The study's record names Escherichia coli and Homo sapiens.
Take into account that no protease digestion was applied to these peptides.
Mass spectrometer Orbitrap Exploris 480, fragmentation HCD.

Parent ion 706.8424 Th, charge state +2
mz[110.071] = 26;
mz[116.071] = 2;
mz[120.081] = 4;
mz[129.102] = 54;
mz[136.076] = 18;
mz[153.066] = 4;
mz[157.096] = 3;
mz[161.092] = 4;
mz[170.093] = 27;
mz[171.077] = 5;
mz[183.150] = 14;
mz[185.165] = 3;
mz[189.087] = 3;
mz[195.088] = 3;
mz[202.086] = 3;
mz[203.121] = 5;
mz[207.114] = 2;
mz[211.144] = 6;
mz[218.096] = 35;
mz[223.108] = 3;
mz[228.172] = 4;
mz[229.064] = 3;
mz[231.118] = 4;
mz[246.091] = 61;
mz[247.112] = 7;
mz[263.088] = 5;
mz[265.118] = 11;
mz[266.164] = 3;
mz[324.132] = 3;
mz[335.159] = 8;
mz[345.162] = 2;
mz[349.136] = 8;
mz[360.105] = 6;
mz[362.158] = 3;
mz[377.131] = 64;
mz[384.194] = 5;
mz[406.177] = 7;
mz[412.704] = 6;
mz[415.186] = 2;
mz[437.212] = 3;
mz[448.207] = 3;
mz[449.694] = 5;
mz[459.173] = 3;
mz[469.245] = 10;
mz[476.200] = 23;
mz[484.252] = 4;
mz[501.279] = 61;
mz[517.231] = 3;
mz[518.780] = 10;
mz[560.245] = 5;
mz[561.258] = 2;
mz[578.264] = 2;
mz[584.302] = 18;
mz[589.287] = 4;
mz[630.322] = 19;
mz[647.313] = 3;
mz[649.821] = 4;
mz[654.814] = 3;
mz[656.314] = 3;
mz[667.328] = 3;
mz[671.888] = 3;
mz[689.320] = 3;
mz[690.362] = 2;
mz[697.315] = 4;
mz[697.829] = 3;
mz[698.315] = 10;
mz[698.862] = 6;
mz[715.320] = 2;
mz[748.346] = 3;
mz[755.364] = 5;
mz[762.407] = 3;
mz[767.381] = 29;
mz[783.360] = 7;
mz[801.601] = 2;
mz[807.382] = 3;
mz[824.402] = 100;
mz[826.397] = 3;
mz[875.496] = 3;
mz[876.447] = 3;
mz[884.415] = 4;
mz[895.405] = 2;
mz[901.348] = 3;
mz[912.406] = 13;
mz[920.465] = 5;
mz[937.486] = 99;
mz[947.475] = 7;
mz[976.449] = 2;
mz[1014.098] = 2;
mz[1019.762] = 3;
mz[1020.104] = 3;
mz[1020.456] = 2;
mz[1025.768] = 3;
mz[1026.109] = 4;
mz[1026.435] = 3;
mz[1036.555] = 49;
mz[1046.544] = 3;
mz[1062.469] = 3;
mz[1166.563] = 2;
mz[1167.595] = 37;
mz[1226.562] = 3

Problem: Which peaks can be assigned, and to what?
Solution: [(501.279, "y4"), (630.322, "y5 +E"), (767.381, "y6 +H"), (384.194, "y6^2"), (824.402, "y7 +G"), (412.704, "y7^2"), (937.486, "y8 +L"), (469.245, "y8^2"), (1036.555, "y9 +V"), (518.780, "y9^2"), (1167.595, "y10 +M"), (584.302, "y10^2"), (649.821, "y11^2 +M"), (246.091, "b2 +NM"), (377.131, "b3 +M"), (476.200, "b4 +V"), (589.287, "b5 +L"), (783.360, "b7 +GH"), (912.406, "b8 +E"), (647.313, "b11^2 +PRQ"), (484.252, "y4-17"), (807.382, "y7-17"), (920.465, "y8-17"), (229.064, "b2-17"), (360.105, "b3-17"), (459.173, "b4-17"), (218.096, "a2"), (349.136, "a3"), (448.207, "a4"), (884.415, "a8"), (195.088, "internal GH"), (203.121, "internal MV-28"), (231.118, "internal MV"), (263.088, "internal MM"), (324.132, "internal GHE"), (362.158, "internal MMV"), (437.212, "internal LGHE"), (110.071, "imm(H)")]

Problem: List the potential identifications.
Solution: NMMVLGHEPRQT
Estimated confidence: almost certain

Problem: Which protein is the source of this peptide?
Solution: 26S proteasome non-ATPase regulatory subunit 14 (PSMD14, O00487, Homo sapiens), residues 166 to 177.